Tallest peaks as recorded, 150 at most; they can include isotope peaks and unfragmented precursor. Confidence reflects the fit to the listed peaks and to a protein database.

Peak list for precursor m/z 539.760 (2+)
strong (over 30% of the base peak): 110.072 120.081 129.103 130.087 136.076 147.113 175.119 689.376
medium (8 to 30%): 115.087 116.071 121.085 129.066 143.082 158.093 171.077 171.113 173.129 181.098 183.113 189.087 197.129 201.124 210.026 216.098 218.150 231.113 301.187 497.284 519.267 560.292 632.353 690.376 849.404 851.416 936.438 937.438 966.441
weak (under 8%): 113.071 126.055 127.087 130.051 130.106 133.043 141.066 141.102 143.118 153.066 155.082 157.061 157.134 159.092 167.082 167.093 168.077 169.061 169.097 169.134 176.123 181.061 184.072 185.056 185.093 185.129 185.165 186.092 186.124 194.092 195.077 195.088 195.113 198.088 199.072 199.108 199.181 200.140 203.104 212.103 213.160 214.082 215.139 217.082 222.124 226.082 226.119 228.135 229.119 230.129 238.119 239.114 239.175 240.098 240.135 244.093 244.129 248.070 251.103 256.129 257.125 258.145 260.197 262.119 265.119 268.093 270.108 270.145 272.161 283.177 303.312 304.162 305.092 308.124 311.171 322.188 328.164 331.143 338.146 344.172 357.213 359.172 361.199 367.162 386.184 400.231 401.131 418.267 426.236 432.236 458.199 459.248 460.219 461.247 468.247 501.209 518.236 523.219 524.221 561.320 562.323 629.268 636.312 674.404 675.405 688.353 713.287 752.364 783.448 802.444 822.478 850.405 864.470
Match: AASC[Carbamidomethyl]GLSAWR (99%)
Modified residues: carbamidomethylation on C4
Calculated mass: 1077.5026 Da
Cleavages seen: 8 of 9
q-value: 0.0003
Protein's organism: Mus musculus
Observed mass: 1077.505 Da
Annotated peaks: 115.09 [a2]; 133.04 [C(cam) immonium]; 143.08 [b2]; 158.09 [y1-NH3]; 159.09 [W immonium]; 175.12 [y1]; 176.12 [y1 isotope]; 212.10 [b3-H2O]; 344.17 [y2-NH3]; 361.20 [y2]; 432.24 [y3]; 519.27 [y4]; 629.27 [b7-H2O]; 632.35 [y5]; 689.38 [y6]; 690.38 [y6 isotope]; 849.40 [y7]; 850.41 [y7 isotope]; 936.44 [y8]; 937.44 [y8 isotope]

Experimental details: Material from Mus musculus was analysed. Sample details: strain: C57BL/6J; material: isolated lung alveolar type 2 cells; genotype: Sftpc I73T knock-in (I73T/CreERT). Proteins were cut into peptides with trypsin. Instrument: Q Exactive HF (fragmentation by HCD).